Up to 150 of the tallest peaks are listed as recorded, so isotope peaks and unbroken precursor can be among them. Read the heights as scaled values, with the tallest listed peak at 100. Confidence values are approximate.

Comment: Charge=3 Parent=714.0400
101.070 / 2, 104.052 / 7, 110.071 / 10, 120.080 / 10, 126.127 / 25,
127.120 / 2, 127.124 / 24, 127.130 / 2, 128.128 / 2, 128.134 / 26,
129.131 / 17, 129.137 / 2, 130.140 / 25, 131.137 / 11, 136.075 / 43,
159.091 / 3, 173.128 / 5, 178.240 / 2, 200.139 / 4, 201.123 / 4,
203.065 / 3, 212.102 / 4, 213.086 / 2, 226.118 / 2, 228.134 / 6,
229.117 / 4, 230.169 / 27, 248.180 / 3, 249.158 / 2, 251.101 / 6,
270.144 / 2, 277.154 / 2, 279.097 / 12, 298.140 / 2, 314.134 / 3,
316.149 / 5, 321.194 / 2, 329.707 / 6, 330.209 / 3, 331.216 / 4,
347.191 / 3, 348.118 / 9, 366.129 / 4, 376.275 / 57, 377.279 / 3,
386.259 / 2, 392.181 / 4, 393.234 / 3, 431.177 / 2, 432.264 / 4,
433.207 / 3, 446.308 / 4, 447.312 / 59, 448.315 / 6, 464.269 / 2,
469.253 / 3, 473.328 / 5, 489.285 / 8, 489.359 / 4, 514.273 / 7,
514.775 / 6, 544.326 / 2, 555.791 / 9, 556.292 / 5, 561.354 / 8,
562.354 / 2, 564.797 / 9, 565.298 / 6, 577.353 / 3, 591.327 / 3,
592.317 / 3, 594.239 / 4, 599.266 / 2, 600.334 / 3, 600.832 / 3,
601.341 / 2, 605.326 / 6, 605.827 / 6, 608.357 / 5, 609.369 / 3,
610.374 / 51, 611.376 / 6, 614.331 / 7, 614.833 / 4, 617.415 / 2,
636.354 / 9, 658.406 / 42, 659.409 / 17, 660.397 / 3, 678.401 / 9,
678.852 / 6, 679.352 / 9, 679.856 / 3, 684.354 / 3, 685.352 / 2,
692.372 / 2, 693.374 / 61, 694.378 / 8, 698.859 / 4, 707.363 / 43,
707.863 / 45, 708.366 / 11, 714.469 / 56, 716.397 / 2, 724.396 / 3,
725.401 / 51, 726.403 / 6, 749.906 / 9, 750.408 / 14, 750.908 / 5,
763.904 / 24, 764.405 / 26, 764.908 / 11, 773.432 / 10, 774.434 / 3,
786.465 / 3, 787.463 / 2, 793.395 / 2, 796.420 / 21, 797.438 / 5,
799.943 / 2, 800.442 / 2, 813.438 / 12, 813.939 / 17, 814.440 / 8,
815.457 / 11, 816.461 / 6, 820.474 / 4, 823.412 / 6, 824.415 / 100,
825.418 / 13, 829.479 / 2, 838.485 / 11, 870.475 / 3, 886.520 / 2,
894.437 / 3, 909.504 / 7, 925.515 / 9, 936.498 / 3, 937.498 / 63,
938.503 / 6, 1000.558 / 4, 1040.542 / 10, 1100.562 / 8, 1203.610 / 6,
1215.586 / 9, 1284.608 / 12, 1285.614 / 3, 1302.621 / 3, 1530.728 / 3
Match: [TMT6plex]-TTGFGMIYDSLDYAK[TMT6plex]
Confidence: 0.99
Mass error: +0.8 ppm; Matched intensity: 58%; Neutral mass: 2139.098 Da
Fragment matches:
376.28  y1+
447.31  y2+
610.37  y3+
725.40  y4+
838.49  y5+
925.52  y6+
1040.54  y7+
1203.61  y8+
331.22  b1+
432.26  b2+
489.29  b3+
636.35  b4+
693.37  b5+
824.42  b6+
937.50  b7+
1100.56  b8+
1215.59  b9+
1302.62  b10+
1530.73  b12+
820.47  y5-H2O+
1284.61  b10-H2O+
608.36  a4+
796.42  a6+
909.50  a7+
173.13  internal-SL-CO
201.12  internal-SL
203.07  internal-DS
229.12  internal-LD
249.16  internal-IY-CO
251.10  internal-YD-CO
277.15  internal-IY
279.10  internal-YD
298.14  internal-DSL-H2O
316.15  internal-DSL
348.12  internal-YDS-H2O
366.13  internal-YDS
392.18  internal-IYD
431.18  internal-DSLD
104.05  imm. M
120.08  imm. F
136.08  imm. Y
230.17  whole tag
126.13  tag reporter
127.12  tag reporter
127.12  tag reporter
127.13  tag reporter
128.13  tag reporter
128.13  tag reporter
129.13  tag reporter
129.14  tag reporter
130.14  tag reporter
131.14  tag reporter
377.28  y1+ 13C
448.32  y2+ 13C
611.38  y3+ 13C
694.38  b5+ 13C
726.40  y4+ 13C
825.42  b6+ 13C
938.50  b7+ 13C
1285.61  b10-H2O+ 13C

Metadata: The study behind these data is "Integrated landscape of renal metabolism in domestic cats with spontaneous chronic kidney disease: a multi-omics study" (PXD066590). The sample is from Felis catus. Recorded for this sample: material: kidney cortex. The digestion used trypsin. Measured on Orbitrap Fusion Lumos.